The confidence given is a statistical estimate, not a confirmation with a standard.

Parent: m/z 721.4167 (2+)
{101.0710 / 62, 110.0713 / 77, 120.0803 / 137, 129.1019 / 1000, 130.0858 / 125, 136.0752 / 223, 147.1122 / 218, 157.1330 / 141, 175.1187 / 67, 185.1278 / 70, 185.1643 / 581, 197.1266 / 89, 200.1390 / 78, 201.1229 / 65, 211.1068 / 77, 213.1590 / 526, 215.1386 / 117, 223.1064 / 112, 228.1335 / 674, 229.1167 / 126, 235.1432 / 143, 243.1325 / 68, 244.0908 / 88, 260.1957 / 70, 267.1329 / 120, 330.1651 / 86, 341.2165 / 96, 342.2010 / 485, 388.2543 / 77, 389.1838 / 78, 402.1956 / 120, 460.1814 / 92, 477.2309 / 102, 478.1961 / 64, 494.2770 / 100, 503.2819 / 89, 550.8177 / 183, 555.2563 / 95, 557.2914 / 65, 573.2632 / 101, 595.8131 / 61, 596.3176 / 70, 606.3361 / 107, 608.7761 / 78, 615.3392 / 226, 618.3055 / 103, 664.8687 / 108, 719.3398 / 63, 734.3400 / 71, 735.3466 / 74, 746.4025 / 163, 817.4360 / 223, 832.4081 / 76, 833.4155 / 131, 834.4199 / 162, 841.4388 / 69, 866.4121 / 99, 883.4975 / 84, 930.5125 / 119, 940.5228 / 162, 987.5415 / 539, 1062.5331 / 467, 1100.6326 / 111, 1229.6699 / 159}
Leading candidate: LVEIGLAKDDQLK (99%)
Modified residues: none | Formula: C64H112N16O21 | Calculated monoisotopic mass: 1440.8188 Da | Share of listed intensity explained: 58% | Bonds covered: 11 of 12 | From protein: Eukaryotic translation initiation factor 1 (EIF1, P41567) | Species: Homo sapiens | Stretches of unproven order: G5-L6
Marked peaks: 101.0710 = imm(Q) | 129.1019 = y1-H2O | 130.0858 = y1-NH3 | 147.1122 = y1 | 157.1330 = internal LA-CO | 185.1278 = internal LA | 185.1643 = a2 | 200.1390 = internal AK | 201.1229 = internal VE-CO | 211.1068 = internal VE-H2O | 213.1590 = b2 | 215.1386 = internal EI-CO | 229.1167 = internal VE | 243.1325 = internal EI | 244.0908 = internal DQ | 260.1957 = y2 | 342.2010 = b3 | 388.2543 = y3 | 494.2770 = y9 2+ | 503.2819 = y4 | 550.8177 = y10 2+ | 606.3361 = y11-H2O 2+ | 615.3392 = y11 2+ | 618.3055 = y5 | 664.8687 = y12 2+ | 746.4025 = y6 | 817.4360 = y7 | 987.5415 = y9 | 1100.6326 = y10 | 1229.6699 = y11

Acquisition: The analysed material came from Homo sapiens. The sample: strain: K562; treatment: none (nuclear proteome); extract: nuclear extract, FASP digest; method: label-free, UPS2 spike-in. Frag. method: HCD.